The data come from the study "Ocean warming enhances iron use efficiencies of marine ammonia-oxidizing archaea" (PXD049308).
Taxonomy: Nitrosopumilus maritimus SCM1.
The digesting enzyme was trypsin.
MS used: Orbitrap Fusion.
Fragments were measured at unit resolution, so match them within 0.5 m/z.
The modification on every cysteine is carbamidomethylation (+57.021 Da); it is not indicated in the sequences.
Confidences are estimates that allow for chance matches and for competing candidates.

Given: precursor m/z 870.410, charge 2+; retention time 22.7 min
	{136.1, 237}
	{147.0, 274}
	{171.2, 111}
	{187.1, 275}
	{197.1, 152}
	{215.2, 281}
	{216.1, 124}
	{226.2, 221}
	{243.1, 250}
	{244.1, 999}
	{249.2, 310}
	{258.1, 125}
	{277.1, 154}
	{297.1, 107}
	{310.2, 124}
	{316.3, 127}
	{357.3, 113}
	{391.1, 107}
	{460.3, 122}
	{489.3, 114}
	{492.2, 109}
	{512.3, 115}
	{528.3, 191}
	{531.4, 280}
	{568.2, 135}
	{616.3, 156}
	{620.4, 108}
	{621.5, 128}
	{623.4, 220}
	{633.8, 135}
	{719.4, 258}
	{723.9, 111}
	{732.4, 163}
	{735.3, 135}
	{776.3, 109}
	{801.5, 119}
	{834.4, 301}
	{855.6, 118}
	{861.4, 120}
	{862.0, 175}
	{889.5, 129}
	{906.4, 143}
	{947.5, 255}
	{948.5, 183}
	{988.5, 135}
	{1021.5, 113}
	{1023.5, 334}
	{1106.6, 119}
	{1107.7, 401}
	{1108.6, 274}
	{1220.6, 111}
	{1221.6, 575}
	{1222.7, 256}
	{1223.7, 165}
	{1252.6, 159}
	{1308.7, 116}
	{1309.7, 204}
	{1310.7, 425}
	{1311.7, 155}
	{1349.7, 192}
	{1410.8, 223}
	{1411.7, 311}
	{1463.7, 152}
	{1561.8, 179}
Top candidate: IYNQNCIDGMSSIPK 99%
Backbone bonds with an ion: 11 of 14
Protein match: Type II methyltransferase (Nmar_1319, A9A2H6)
Observed mass: 1738.805 Da
Peak identities:
- immonium Y, 136.1
- y1, 147.0
- y2-H2O, 226.2
- y2, 244.1
- a2, 249.2
- b2, 277.1
- y3, 357.3
- b3, 391.1
- y5, 531.4
- b5-NH3, 616.3
- y7, 719.4
- y13++, 732.4
- b6-NH3, 776.3
- y8, 834.4
- p-H2O++, 861.4
- b7, 906.4
- y9, 947.5
- y9 isotope, 948.5
- b8, 1021.5
- y10, 1107.7
- y10 isotope, 1108.6
- y11, 1221.6
- y11 isotope, 1222.7
- y12, 1349.7
- y13, 1463.7